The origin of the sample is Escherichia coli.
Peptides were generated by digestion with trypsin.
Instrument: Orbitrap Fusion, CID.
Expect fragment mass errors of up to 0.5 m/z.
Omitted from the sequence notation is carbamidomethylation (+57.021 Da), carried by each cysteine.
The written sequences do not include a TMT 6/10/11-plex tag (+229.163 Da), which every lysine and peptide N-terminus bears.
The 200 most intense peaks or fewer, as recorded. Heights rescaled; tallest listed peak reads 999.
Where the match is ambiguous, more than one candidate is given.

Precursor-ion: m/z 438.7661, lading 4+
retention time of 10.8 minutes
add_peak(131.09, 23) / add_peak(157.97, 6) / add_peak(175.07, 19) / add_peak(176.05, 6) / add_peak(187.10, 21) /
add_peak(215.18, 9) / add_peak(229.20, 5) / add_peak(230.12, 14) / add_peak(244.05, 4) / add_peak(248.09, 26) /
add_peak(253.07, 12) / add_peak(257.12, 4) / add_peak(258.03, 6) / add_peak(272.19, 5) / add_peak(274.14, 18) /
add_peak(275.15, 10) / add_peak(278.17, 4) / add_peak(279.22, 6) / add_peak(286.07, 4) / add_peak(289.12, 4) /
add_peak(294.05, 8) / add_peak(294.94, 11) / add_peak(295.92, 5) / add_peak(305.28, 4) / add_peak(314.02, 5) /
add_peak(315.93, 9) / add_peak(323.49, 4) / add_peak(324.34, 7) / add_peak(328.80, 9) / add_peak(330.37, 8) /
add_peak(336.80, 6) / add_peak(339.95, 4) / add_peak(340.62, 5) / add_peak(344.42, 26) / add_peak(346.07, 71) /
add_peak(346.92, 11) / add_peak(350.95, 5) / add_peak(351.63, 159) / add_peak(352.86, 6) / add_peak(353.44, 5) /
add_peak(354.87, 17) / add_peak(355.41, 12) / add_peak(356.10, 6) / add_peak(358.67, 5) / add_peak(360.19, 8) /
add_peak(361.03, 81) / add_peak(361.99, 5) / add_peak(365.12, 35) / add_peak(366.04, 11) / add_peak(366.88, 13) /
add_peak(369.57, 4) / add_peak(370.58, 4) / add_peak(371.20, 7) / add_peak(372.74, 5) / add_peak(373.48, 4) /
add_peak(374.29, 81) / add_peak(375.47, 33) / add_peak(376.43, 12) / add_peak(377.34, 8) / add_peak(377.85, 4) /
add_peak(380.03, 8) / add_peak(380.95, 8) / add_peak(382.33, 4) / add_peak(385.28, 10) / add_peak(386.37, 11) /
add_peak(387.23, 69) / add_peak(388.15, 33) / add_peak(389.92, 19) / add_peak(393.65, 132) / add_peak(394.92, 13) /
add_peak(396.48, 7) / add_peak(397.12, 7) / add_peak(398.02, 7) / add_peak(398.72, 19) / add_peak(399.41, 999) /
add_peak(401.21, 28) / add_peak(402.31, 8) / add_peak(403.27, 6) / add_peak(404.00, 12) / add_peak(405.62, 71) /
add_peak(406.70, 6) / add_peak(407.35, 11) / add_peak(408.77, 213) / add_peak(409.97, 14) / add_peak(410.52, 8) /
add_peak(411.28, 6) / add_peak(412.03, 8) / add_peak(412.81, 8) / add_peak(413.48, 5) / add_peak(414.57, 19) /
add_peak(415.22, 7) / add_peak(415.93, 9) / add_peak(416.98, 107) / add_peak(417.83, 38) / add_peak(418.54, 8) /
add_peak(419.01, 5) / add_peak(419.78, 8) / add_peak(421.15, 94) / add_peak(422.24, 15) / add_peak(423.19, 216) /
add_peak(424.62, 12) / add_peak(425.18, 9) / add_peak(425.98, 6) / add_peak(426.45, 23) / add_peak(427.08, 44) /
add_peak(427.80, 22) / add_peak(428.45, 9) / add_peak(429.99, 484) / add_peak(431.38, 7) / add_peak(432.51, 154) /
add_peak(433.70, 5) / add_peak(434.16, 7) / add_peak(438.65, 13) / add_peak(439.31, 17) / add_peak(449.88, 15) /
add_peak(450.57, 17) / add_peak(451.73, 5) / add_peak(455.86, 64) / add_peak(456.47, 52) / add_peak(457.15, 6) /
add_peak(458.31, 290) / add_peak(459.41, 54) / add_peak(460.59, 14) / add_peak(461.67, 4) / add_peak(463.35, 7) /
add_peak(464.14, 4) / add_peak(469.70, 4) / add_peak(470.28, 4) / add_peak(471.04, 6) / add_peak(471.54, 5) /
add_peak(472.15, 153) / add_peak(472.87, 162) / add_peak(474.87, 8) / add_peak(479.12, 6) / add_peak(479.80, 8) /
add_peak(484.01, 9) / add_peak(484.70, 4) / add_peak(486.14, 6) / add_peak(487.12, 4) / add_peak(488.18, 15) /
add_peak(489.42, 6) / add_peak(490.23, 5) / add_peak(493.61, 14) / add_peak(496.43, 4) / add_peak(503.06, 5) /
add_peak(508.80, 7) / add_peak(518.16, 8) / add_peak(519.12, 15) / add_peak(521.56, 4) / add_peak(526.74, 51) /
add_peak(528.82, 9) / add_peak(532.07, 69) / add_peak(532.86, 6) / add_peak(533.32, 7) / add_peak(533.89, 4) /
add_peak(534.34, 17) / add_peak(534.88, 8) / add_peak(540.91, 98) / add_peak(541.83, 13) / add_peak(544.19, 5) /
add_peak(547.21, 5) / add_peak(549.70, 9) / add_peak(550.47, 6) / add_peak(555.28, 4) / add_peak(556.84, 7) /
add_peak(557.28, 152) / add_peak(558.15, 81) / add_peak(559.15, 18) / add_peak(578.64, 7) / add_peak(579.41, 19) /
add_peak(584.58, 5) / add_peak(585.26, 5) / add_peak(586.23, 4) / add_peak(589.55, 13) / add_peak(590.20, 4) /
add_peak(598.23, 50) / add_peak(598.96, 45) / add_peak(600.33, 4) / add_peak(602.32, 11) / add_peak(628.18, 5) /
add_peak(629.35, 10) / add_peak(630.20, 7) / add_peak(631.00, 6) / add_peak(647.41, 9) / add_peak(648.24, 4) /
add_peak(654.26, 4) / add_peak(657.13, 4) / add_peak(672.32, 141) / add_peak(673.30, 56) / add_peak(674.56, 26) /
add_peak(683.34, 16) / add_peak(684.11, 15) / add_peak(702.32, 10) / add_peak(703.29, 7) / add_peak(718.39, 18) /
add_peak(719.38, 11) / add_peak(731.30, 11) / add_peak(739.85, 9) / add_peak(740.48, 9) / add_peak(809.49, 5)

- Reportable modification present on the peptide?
  No.

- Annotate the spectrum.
  y3 +IVR (387.23) | y4 +A (458.31) | y5 +V (557.28) | y6 +D (672.32) | b4²⁺ (472.15) | b5²⁺ +H (540.91) | b5³⁺ (361.03) | b6²⁺ +D (598.23) | b6³⁺ (399.41) | b7³⁺ +V (432.51) | b2²⁺ or y9³⁺ (351.63) | y4 M+1 (459.41) | y6 M+1 (673.30)

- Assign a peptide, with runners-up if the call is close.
  KNNQHDVAIVR
Certainty: 0.99
Runners-up: none